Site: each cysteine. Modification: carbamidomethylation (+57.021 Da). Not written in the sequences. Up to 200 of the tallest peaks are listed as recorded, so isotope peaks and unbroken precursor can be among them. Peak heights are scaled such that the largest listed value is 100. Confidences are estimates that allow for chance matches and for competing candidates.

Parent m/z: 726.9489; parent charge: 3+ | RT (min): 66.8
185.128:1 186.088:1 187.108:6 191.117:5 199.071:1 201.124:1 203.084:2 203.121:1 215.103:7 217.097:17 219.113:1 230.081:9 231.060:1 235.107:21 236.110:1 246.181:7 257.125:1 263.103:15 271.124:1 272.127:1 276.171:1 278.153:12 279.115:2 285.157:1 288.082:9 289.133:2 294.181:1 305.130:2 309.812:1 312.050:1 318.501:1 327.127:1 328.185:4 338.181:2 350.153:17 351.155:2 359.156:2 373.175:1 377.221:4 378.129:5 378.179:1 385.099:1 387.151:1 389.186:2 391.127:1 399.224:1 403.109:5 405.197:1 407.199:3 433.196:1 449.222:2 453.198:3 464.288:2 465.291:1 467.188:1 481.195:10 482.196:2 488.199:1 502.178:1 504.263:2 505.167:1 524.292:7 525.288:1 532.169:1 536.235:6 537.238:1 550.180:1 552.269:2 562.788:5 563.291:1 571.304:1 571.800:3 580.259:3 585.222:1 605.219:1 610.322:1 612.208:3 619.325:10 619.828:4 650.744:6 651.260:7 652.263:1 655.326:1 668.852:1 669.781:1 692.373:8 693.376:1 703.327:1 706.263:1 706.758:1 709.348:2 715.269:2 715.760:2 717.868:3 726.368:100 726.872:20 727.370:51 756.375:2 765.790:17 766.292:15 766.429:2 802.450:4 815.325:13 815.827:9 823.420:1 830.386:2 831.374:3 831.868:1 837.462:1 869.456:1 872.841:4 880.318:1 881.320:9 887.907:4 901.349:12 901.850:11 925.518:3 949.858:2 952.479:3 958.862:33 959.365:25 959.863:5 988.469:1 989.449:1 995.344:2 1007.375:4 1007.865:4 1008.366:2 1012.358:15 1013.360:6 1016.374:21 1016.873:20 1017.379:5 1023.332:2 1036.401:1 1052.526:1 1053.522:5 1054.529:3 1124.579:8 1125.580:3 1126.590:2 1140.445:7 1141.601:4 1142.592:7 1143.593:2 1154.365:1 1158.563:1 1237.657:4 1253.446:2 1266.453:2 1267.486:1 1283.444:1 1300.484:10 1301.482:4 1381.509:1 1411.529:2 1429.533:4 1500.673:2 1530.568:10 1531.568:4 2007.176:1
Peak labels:
y2 278.15
y3 407.20
y4 536.24
y5 651.26
y7 881.32
y8 1012.36
y9 1140.45
y10 1300.48
y10++ 650.74
y11 1429.53
y11++ 715.27
y12 1530.57
y12++ 765.79
y13++ 815.33
y14++ 872.84
y15++ 901.35
y16++ 958.86
y17++ 1016.37
b2 263.10
b3 378.13
b5 550.18
y3-H2O 389.19
y8-NH3 995.34
y10-NH3 1283.44
y11-H2O 1411.53
y11-H2O++ 706.26
y16-H2O++ 949.86
y17-H2O++ 1007.38
b5-H2O 532.17
a2 235.11
internal DV-CO 187.11
internal VT 201.12
internal DV 215.10
internal DD 231.06
internal DDG 288.08
internal CK 289.13
internal DGDV 387.15
internal TEC 391.13
internal DDGD 403.11
a2 M+1 236.11
y4 M+1 537.24
y5 M+1 652.26
y12++ M+1 766.29
y13++ M+1 815.83
y15++ M+1 901.85
y16++ M+1 959.37
y16++ M+2 959.86
y8 M+1 1013.36
y17++ M+1 1016.87
y17++ M+2 1017.38
y10 M+1 1301.48
y12 M+1 1531.57
Match: FDDGDVTECKMDDDEEMK - very strong
Modified residues: only the fixed ones; Calculated monoisotopic mass: 2177.8075 Da; Mass error: +8.0 ppm; Explained intensity: 47%; Backbone bonds with an ion: 15 of 17; Order not shown by the fragments: M17-K18

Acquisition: The origin of the sample is Homo sapiens. Recorded for this sample: run type: fraction series; material: cell lysate tryptic digest; method: 2D SCX-RP UHPLC-MS/MS, long gradients; fraction: SCX 20 mM salt step. Proteins were subjected to digestion with trypsin. Fragmentation | HCD.